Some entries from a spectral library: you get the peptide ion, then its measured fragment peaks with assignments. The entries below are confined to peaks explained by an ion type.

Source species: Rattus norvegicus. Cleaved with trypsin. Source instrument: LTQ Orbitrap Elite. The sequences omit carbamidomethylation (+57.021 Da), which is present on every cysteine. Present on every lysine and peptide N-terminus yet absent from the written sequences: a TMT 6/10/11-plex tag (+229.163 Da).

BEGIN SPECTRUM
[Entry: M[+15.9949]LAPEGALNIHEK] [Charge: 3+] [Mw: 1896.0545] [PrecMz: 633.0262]
peak|Peak m/z|rel_int|assignment
1|110.07|65|imm. H
2|227.10|13|PE internal
3|228.13|12|LN internal
4|230.17|100|whole tag
5|284.12|20|PEG internal
6|321.69|62|y3++
7|376.28|74|y1
8|377.21|12|b1
9|490.29|11|b2
10|497.33|32|b3-CH4SO
11|505.32|85|y2
12|561.33|43|b3
13|642.38|90|y3
14|755.46|13|y4
15|780.45|20|b6-CH4SO
16|844.44|19|b6
17|851.48|29|b7-CH4SO
18|869.51|25|y5
19|915.48|31|b7
END SPECTRUM
Estimated probability: 99%

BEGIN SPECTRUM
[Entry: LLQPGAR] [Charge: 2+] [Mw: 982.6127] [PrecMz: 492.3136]
peak|Peak m/z|rel_int|assignment
1|112.09|9|imm. R-NH3
2|158.09|20|y1-NH3
3|175.12|71|y1
4|226.12|10|PGA internal
5|230.17|100|whole tag
6|286.15|7|y3-NH3
7|315.26|21|a1
8|343.25|39|b1
9|383.20|39|y4-NH3
10|400.23|25|y4
11|456.34|30|b2
12|511.26|7|y5-NH3
13|528.29|8|y5
14|556.40|8|a3
15|584.40|56|b3
16|641.37|25|y6
17|738.47|11|b5
END SPECTRUM
Estimated probability: 95%

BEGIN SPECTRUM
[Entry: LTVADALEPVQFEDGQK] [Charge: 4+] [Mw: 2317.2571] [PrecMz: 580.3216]
peak|Peak m/z|rel_int|assignment
1|101.07|16|imm. Q
2|102.05|22|imm. E
3|120.08|36|imm. F
4|169.13|36|PV-CO internal
5|197.13|19|PV internal
6|230.17|31|whole tag
7|244.16|8|y2-NH3++
8|286.14|9|VAD internal
9|325.19|29|PVQ internal
10|343.25|15|b1
11|376.28|100|y1
12|444.30|18|b2
13|487.31|12|y2-NH3
14|504.34|8|y2
15|515.38|8|a3
16|531.78|7|y7-H2O++
17|543.37|36|b3
18|561.36|23|y3
19|614.41|18|b4
20|676.38|34|y4
21|729.43|79|b5
22|800.47|64|b6
23|805.43|20|y5
24|952.50|16|y6
END SPECTRUM
Estimated probability: 99%

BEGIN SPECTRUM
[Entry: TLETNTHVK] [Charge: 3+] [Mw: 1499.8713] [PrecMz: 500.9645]
peak|Peak m/z|rel_int|assignment
1|102.05|8|imm. E
2|110.07|97|imm. H
3|230.17|85|whole tag
4|306.71|18|y3++
5|331.22|15|b1
6|376.28|100|y1
7|444.30|19|b2
8|475.34|94|y2
9|573.34|26|b3
10|612.40|24|y3
11|656.38|9|b4-H2O
12|674.39|26|b4
13|788.43|26|b5
14|861.49|8|a6
15|871.47|10|b6-H2O
16|889.48|20|b6
END SPECTRUM
Estimated probability: 99%

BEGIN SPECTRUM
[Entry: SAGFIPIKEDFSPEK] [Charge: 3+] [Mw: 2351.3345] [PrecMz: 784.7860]
peak|Peak m/z|rel_int|assignment
1|230.17|100|whole tag
2|289.21|7|a1
3|317.20|16|b1
4|360.24|9|a2
5|376.28|36|y1
6|388.24|12|b2
7|564.33|17|a4
8|592.33|60|b4
9|602.37|41|y3
10|636.91|7|b8++
11|637.42|7|b8++ isotope
12|677.42|11|a5
13|689.40|18|y4
14|705.41|48|b5
15|719.41|9|y8++
16|758.94|39|b10++
17|812.47|15|PIKED internal
18|824.47|28|y10++
19|836.47|33|y5
20|875.99|12|b12++
21|1080.54|11|y7
END SPECTRUM
Estimated probability: 99%

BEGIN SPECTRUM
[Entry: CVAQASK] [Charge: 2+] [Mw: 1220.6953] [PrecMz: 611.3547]
peak|Peak m/z|rel_int|assignment
1|230.17|100|whole tag
2|362.21|31|a1
3|376.28|24|y1
4|390.20|65|b1
5|461.27|18|a2
6|463.31|27|y2
7|489.27|26|b2
8|534.35|29|y3
9|560.31|31|b3
10|660.37|8|a4
11|662.40|22|y4
12|688.37|38|b4
13|733.44|32|y5
14|759.40|17|b5
15|832.51|23|y6
16|846.44|10|b6
END SPECTRUM
Estimated probability: 99%